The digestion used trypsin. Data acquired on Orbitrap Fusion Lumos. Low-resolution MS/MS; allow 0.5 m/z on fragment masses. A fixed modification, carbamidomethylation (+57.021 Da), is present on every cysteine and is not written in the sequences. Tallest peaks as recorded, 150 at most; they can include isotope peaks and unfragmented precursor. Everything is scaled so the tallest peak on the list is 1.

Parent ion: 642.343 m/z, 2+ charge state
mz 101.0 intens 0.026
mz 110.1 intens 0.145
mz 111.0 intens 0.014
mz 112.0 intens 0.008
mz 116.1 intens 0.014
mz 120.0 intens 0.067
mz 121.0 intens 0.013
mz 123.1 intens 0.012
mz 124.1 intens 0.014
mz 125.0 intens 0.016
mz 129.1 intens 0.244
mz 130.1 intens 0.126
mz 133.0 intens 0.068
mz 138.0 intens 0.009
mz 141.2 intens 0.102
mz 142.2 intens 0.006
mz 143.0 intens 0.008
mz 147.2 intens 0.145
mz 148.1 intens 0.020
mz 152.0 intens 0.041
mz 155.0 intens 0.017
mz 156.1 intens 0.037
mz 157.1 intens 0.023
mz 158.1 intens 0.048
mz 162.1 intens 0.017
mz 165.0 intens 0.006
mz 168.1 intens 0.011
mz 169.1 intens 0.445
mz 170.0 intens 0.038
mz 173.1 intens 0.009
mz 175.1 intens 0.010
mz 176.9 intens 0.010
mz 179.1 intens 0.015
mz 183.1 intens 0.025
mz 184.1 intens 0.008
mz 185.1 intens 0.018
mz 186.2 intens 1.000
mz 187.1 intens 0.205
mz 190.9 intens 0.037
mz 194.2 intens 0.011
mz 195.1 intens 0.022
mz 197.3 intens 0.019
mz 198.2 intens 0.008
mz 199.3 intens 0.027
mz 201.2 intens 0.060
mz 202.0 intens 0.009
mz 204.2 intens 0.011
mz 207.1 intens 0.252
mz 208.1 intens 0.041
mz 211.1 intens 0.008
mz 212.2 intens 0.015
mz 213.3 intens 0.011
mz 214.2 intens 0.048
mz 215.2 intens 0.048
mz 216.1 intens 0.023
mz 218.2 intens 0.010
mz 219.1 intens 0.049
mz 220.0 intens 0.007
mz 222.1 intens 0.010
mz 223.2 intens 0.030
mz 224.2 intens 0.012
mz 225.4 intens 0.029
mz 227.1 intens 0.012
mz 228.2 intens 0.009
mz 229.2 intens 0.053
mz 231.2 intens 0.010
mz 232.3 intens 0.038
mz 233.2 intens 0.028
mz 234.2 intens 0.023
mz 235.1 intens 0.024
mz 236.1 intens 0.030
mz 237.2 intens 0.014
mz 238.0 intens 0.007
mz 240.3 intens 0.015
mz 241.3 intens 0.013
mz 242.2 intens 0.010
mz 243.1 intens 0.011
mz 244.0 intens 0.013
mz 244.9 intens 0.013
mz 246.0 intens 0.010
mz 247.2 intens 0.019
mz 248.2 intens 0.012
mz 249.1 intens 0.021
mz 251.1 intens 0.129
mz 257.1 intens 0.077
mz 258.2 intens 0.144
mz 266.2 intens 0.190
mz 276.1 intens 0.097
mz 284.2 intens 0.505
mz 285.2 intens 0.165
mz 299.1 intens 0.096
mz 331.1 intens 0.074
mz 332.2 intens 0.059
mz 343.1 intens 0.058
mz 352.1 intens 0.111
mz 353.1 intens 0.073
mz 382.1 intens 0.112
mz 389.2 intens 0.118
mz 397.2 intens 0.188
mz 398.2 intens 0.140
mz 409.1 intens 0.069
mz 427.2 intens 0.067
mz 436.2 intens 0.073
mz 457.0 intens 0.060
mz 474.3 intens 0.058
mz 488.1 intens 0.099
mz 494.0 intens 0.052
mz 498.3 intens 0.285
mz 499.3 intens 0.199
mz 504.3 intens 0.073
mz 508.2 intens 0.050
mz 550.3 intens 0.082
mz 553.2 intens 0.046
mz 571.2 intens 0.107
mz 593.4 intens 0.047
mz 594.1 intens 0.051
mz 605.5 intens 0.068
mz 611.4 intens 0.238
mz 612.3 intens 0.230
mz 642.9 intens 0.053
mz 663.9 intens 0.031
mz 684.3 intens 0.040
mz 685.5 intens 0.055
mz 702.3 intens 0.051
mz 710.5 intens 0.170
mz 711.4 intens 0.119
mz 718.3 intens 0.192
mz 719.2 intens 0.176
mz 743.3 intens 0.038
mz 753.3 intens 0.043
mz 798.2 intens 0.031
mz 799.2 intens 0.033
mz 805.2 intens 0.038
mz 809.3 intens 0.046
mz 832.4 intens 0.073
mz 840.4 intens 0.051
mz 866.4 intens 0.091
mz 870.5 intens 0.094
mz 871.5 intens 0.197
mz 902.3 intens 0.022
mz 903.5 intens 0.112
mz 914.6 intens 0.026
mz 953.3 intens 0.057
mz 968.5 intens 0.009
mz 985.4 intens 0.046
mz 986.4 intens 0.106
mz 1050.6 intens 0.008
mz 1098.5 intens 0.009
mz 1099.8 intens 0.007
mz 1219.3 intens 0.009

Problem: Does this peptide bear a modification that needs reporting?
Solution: The answer is no.

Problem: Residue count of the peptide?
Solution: 11 residues.

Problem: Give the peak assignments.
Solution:
y1+ +K	147.2
y2+ +H	284.2
y4+ +TL	498.3
y5+ +I	611.4
y6+ +V	710.5
y7+ +C	870.5
b2+ +GQ	186.2
b3+ +L	299.1
y1-H2O+	129.1
y2-H2O+	266.2
y5-H2O+	593.4
b2-NH3+	169.1
b4-NH3+	397.2
a2+	158.1
imm H	110.1

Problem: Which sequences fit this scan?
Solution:
1. GQLDCVITLHK (prob. 0.99)

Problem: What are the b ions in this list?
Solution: b2 and b3.

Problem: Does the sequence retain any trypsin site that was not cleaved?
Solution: There are none.